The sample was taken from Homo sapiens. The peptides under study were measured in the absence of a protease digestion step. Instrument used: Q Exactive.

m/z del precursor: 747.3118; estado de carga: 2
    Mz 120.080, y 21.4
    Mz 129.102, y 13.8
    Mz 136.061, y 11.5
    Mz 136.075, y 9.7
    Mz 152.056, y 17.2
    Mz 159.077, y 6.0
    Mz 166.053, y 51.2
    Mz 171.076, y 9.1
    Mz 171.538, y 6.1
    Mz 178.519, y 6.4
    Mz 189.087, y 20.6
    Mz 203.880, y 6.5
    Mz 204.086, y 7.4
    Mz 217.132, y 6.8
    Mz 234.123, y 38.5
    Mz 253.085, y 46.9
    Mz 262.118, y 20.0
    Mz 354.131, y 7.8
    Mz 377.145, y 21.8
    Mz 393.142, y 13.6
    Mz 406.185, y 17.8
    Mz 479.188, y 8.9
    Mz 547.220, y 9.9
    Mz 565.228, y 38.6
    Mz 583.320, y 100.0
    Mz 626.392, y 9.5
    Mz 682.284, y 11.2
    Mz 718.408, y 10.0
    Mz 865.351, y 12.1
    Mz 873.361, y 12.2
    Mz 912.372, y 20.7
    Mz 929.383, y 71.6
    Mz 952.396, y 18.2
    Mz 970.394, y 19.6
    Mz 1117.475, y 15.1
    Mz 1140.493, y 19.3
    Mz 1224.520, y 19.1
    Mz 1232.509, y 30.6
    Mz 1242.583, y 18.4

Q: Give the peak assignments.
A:
- 166.053: y1 +M[+15.9949]
- 253.085: y2 +S
- 354.131: y3 +T
- 565.228: y6 +PGG
- 873.361: y9 +HGN
- 970.394: y10 +P
- 1117.475: y11 +F
- 1232.509: y12 +D
- 262.118: b2 +NF
- 377.145: b3 +D
- 929.383: b8
- 1140.493: b11 +PGG
- 189.087: y2-CH4SO
- 393.142: y4-H2O
- 547.220: y6-H2O
- 952.396: y10-H2O
- 912.372: b8-NH3
- 1224.520: b12-NH3
- 234.123: a2
- 159.077: int GT
- 406.185: int PHGN
- 120.080: imm. F

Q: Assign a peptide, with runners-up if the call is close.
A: NFDFPHGNPGGTSM[+15.9949] [99%]

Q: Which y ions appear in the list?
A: y1, y2, y3, y6, y9, y10, y11 and y12.

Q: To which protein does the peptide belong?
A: Zinc finger MIZ domain-containing protein 1 (ZMIZ1, Q9ULJ6), residues 898 to 911.